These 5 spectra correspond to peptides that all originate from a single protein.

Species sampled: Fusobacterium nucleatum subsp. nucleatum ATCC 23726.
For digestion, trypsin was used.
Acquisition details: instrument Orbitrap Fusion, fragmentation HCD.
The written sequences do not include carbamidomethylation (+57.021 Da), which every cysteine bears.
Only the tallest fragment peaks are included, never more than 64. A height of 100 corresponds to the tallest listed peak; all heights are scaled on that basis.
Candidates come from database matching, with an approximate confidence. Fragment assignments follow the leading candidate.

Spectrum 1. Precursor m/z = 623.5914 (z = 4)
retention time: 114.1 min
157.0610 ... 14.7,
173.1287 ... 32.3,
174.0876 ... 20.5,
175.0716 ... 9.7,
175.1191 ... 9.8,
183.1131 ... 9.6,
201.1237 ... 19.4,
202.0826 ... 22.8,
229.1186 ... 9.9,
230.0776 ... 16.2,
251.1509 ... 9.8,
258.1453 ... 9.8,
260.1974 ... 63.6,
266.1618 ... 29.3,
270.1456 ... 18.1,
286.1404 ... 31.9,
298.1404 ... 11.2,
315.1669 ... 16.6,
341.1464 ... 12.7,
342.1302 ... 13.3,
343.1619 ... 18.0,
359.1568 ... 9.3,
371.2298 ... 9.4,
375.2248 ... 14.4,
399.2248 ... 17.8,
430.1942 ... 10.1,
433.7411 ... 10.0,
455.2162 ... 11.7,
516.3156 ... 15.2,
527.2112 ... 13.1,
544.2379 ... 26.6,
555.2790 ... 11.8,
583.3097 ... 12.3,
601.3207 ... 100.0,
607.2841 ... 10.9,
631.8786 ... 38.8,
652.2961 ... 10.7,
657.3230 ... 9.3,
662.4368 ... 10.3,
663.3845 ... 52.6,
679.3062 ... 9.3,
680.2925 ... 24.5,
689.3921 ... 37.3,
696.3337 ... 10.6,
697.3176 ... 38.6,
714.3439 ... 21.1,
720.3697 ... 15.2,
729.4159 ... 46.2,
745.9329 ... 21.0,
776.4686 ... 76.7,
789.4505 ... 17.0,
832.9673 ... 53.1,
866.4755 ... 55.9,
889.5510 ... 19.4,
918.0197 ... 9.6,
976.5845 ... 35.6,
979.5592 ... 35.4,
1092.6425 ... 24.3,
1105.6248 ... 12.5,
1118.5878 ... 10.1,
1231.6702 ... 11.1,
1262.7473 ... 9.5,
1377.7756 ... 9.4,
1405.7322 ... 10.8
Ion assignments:
int SS-H2O: 157.0610
int SL-CO: 173.1287
a(2): 174.0876
int SS: 175.0716
int SL-H2O: 183.1131
int SL: 201.1237
b(2): 202.0826
int LD: 229.1186
int DN: 230.0776
int LH: 251.1509
int GIS: 258.1453
y(2): 260.1974
int HK: 266.1618
int LDG: 286.1404
b(3)-NH3: 298.1404
b(3): 315.1669
int PED: 342.1302
int LDN: 343.1619
int LGIS: 371.2298
y(3): 375.2248
int LDGL: 399.2248
b(4): 430.1942
y(7)^2: 433.7411
int PEDL: 455.2162
b(5)-NH3: 527.2112
b(5): 544.2379
y(5)-H2O: 583.3097
y(5): 601.3207
y(11)^2: 631.8786
b(6): 657.3230
y(12)^2: 689.3921
b(7)-H2O: 696.3337
b(7)-NH3: 697.3176
b(7): 714.3439
y(6): 729.4159
y(13)^2: 745.9329
y(14)^2: 789.4505
y(15)^2: 832.9673
y(7): 866.4755
y(17)^2: 918.0197
y(8): 979.5592
y(9): 1092.6425
y(11): 1262.7473
y(12): 1377.7756
Peptide: NSLDNLGISSLDGLLLHKPEDLK
Reliability: very high, 99%
Probable second peptide in the scan: AAESILFEIVR/2 at m/z 624.35, with y(1) 175.1191, b(4) 359.1568, y(4) 516.3156, y(5) 663.3845, y(6) 776.4686, y(7) 889.5510, y(8) 976.5845, y(9) 1105.6248

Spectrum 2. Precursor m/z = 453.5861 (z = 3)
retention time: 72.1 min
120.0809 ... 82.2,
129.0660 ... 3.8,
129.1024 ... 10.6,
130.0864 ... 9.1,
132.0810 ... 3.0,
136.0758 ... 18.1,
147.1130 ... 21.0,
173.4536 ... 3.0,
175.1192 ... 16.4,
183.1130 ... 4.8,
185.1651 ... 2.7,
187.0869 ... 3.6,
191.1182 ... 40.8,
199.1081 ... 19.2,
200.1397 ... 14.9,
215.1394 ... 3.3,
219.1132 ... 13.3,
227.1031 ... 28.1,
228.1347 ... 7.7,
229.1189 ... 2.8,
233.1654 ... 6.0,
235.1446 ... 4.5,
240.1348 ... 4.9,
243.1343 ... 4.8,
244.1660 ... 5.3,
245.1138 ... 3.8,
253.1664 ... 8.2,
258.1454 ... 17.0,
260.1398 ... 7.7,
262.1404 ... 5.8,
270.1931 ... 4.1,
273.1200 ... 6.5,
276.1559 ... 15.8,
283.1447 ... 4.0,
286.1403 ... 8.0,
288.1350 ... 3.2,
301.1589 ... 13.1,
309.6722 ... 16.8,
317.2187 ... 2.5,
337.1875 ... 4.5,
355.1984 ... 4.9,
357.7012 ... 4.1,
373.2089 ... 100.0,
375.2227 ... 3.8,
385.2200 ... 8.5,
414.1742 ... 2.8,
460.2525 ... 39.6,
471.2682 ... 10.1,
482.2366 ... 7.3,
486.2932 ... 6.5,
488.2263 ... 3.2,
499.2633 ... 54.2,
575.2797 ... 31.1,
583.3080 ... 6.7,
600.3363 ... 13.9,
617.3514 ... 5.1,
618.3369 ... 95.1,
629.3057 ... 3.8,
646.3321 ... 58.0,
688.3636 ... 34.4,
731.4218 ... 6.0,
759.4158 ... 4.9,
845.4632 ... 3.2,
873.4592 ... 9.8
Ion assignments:
Imm-F: 120.0809
y(1)-H2O: 129.1024
y(1)-NH3: 130.0864
y(1): 147.1130
int PE-CO: 199.1081
int IN-CO: 200.1397
int PE: 227.1031
int IN: 228.1347
b(2)-NH3: 253.1664
y(2)-H2O: 258.1454
b(2): 270.1931
y(2): 276.1559
y(3)-H2O: 355.1984
y(3): 373.2089
b(3): 385.2200
a(4): 471.2682
b(4)-NH3: 482.2366
y(4): 486.2932
b(4): 499.2633
y(5)-NH3: 583.3080
y(5): 600.3363
a(5): 618.3369
b(5)-NH3: 629.3057
b(5): 646.3321
a(6): 731.4218
b(6): 759.4158
a(7): 845.4632
b(7): 873.4592
Peptide: LRDNFINIPEK
Reliability: very high, 99%

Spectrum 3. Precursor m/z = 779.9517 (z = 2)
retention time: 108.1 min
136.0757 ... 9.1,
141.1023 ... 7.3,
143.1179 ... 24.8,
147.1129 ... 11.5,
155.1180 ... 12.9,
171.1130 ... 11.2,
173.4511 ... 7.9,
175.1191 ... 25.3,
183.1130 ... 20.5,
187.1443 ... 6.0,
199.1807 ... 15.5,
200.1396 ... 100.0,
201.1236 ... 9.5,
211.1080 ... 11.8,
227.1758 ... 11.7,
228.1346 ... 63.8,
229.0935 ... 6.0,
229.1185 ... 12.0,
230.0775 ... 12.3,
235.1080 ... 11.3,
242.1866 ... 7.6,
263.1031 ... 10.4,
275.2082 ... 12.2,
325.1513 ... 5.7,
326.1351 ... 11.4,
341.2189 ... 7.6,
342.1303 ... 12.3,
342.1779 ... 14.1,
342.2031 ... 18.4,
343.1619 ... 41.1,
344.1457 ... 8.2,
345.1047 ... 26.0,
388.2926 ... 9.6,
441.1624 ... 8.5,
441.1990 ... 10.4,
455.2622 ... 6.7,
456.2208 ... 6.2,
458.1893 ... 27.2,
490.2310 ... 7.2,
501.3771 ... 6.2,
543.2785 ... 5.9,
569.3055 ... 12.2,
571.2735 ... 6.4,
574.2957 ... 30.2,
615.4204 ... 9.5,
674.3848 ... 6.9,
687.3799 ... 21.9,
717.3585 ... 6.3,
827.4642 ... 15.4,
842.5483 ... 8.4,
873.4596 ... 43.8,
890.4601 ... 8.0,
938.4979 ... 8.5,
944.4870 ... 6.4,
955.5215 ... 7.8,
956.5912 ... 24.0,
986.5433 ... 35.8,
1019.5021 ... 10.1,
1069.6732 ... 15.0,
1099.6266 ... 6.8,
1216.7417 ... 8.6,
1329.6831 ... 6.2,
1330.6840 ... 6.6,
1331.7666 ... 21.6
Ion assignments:
y(1): 147.1129
a(2): 200.1396
b(2)-NH3: 211.1080
b(2): 228.1346
y(2): 275.2082
b(3)-H2O: 325.1513
b(3)-NH3: 326.1351
int LNI: 341.2189
int LNN: 342.1779
b(3): 343.1619
y(3): 388.2926
int LNNL: 455.2622
int NNLN: 456.2208
b(4): 490.2310
y(4): 501.3771
y(5): 615.4204
b(6): 717.3585
y(7): 842.5483
b(8): 944.4870
y(8): 956.5912
y(9): 1069.6732
y(10): 1216.7417
y(11): 1331.7666
Peptide: NIDFLNNLNILKK
Reliability: very high, 99%

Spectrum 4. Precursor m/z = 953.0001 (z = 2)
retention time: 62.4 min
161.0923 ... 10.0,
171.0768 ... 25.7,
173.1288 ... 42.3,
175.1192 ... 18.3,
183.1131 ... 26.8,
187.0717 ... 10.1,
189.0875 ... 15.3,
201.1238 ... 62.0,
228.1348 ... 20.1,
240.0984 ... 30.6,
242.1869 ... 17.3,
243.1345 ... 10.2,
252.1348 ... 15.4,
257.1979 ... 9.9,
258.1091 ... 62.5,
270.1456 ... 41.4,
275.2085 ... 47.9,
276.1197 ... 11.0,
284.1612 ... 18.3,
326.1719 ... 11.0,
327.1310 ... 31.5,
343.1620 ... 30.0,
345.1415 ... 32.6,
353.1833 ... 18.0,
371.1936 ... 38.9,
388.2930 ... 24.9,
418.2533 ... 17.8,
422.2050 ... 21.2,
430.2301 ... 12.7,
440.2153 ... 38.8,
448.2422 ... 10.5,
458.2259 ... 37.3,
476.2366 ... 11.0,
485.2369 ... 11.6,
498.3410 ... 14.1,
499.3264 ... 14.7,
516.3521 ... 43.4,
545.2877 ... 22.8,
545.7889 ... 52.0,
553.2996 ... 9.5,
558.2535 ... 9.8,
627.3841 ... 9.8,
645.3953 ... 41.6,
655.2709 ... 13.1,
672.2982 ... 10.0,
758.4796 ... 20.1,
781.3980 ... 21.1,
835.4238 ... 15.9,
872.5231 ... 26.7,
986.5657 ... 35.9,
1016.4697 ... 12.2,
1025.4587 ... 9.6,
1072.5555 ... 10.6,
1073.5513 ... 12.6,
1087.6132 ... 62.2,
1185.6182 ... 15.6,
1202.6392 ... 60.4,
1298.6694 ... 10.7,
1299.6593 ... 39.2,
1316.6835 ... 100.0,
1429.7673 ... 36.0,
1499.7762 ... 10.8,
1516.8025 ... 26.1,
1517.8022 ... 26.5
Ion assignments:
int ST-CO: 161.0923
int ST-H2O: 171.0768
a(2): 173.1288
b(2)-H2O: 183.1131
int ST: 189.0875
b(2): 201.1238
int LN: 228.1348
int EQ-H2O: 240.0984
int LK: 242.1869
int LE: 243.1345
y(2)-H2O: 257.1979
int EQ: 258.1091
b(3)-H2O: 270.1456
y(2): 275.2085
int SST: 276.1197
int LND: 343.1620
b(4)-H2O: 371.1936
y(3): 388.2930
a(5): 448.2422
b(5)-H2O: 458.2259
b(5): 476.2366
int NLEQ: 485.2369
y(4)-H2O: 498.3410
y(4)-NH3: 499.3264
y(4): 516.3521
y(5)-H2O: 627.3841
y(5): 645.3953
y(6): 758.4796
y(7): 872.5231
y(8): 986.5657
y(9): 1087.6132
y(10)-NH3: 1185.6182
y(10): 1202.6392
y(11)-H2O: 1298.6694
y(11)-NH3: 1299.6593
y(11): 1316.6835
y(12): 1429.7673
y(13)-NH3: 1499.7762
y(13): 1516.8025
y(13) 13C: 1517.8022
Peptide: ISSTSLNDTNNLEQLKK
Reliability: very high, 99%

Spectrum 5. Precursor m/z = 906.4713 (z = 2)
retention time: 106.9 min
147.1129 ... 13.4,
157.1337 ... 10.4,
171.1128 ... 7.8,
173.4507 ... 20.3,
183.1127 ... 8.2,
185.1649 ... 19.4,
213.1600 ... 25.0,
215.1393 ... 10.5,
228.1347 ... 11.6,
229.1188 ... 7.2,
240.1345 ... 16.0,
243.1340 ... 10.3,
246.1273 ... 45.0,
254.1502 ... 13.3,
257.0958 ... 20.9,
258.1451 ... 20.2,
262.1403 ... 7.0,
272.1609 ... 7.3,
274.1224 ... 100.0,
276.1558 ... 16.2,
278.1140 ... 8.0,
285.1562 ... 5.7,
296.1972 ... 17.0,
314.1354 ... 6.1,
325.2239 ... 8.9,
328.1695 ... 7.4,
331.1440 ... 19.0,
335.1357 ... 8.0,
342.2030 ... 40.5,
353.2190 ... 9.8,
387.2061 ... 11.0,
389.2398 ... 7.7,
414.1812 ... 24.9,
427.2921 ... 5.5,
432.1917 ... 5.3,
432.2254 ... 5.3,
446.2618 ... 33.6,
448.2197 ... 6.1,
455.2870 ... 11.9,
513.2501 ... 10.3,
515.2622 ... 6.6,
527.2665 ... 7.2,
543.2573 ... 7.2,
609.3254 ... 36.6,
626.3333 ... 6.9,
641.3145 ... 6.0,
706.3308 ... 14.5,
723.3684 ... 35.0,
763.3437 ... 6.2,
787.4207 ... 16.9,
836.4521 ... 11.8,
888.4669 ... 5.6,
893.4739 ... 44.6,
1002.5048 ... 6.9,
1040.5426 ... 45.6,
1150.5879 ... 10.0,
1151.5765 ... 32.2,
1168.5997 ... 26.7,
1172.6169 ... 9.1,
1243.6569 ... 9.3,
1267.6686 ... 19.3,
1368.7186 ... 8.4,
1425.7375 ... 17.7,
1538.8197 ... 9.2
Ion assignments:
y(1): 147.1129
int LG: 171.1128
int IE-CO: 215.1393
int VQ: 228.1347
int IE: 243.1340
a(2): 246.1273
int LGT-H2O: 254.1502
y(2)-H2O: 258.1451
int LGT: 272.1609
b(2): 274.1224
y(2): 276.1558
int NY: 278.1140
int GLN: 285.1562
int CLG: 331.1440
int NYG: 335.1357
b(3): 387.2061
y(3): 389.2398
int CLGT: 432.1917
int VQFG: 432.2254
y(4): 446.2618
int GLNY: 448.2197
b(5)-H2O: 527.2665
y(5): 609.3254
b(6)-H2O: 626.3333
y(6): 723.3684
y(7): 836.4521
y(8): 893.4739
y(9): 1040.5426
y(10)-H2O: 1150.5879
y(10)-NH3: 1151.5765
y(10): 1168.5997
y(11): 1267.6686
y(12): 1368.7186
y(13): 1425.7375
y(14): 1538.8197
Peptide: LCLGTVQFGLNYGIEK
Reliability: very high, 99%

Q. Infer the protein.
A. Oxidoreductase, aldo/keto reductase family protein (HMPREF0397_1947, D5RFG2).

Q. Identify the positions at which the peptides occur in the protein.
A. LCLGTVQFGLNYGIEK (3-18), ISSTSLNDTNNLEQLKK (69-85), NSLDNLGISSLDGLLLHKPEDLK (89-111), NIDFLNNLNILKK (112-124), LRDNFINIPEK (270-280).

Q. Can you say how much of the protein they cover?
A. 80 of 290 residues, which is 28%.